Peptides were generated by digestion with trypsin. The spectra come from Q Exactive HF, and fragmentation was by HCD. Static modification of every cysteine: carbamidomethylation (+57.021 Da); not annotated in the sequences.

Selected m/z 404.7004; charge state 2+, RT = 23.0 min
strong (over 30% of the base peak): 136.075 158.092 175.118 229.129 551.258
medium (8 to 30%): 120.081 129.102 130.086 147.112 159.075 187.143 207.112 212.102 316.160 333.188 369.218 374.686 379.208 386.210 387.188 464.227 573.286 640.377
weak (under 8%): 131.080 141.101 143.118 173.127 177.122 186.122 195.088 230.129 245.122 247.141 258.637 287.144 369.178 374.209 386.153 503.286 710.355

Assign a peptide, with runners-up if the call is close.
SGLSMASR [high, 99%]

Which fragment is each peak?
158.09 (y1-NH3); 175.12 (y1); 245.12 (y2-NH3); 316.16 (y3-NH3); 333.19 (y3); 464.23 (y4); 551.26 (y5)